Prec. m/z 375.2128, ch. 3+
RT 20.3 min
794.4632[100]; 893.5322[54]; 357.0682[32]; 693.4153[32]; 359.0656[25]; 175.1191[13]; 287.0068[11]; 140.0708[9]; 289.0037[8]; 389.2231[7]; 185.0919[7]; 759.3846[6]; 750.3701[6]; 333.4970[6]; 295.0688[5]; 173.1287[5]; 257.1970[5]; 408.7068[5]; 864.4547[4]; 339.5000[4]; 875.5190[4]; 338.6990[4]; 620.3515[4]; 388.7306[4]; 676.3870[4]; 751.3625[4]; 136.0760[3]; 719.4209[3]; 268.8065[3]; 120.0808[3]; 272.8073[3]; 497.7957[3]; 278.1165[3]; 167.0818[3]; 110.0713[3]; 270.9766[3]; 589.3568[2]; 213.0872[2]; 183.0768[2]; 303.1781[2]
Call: ETVTSFRKR
Probability: 99%
Formula: C48H82N16O15 | Bond coverage: 5 of 8 | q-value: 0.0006 | Protein: DNA-dependent protein kinase catalytic subunit (PRKDC, P78527) | Organism: Homo sapiens | Precursor neutral mass: 1122.617 Da | Residues whose order the peaks leave open: S5-K8
Fragment matches: 794.4632 y6; 893.5322 y7; 693.4153 y5; 175.1191 y1; 389.2231 y6-NH3++; 875.5190 y7-H2O; 338.6990 y5-NH3++; 388.7306 y6-H2O++; 676.3870 y5-NH3; 120.0808 imm F; 497.7957 y8++; 589.3568 y4-NH3; 213.0872 b2-H2O

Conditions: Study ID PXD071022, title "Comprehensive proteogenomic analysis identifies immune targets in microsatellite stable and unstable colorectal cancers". The material is from Homo sapiens. Sample conditions: material: primary tumor tissue (colon); clinical group: colorectal adenocarcinoma; extract: HLA class I peptides (W6/32 immunoprecipitation). Proteolytic digestion was not part of the sample preparation. Instrument = Orbitrap Ascend.